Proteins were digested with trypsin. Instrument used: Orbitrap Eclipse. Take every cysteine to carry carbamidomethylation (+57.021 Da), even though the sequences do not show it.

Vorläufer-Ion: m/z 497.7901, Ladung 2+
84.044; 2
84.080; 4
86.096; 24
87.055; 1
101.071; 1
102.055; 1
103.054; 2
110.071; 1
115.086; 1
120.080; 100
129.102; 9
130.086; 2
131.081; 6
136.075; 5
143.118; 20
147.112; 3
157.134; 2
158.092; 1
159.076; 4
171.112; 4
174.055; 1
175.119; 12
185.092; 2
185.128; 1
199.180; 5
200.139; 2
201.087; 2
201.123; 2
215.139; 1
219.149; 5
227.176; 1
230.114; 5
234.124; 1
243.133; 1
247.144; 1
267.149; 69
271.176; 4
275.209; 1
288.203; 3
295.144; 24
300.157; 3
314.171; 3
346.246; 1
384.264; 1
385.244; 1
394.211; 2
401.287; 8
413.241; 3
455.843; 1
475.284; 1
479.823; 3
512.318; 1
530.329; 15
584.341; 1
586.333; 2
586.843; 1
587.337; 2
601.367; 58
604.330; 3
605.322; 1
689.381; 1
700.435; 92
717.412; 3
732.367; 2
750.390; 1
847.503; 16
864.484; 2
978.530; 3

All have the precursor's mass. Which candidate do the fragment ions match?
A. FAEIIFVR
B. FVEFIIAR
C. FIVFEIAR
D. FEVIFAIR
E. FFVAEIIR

The peptide is FFVAEIIR (E).

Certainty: 99%
Assignments: 120.08 (imm(F)), 700.44 (y6), 267.15 (a2), 601.37 (y5), 86.10 (imm(L/I)), 295.14 (b2), 143.12 (internal-VA-CO), 847.50 (y7), 530.33 (y4), 175.12 (y1), 401.29 (y3), 199.18 (internal-II-CO), 219.15 (internal-FV-CO), 271.18 (y2-NH3), 171.11 (internal-VA), 288.20 (y2), 300.16 (internal-VAE), 413.24 (internal-VAEI), 314.17 (internal-AEI), 394.21 (b3), 84.04 (imm(E-H2O)), 201.09 (internal-AE), 158.09 (y1-NH3), 227.18 (internal-II), 247.14 (internal-FV), 215.14 (internal-EI-CO), 384.26 (y3-NH3), 584.34 (y5-NH3), 102.06 (imm(E)), 243.13 (internal-EI), 512.32 (y4-H2O)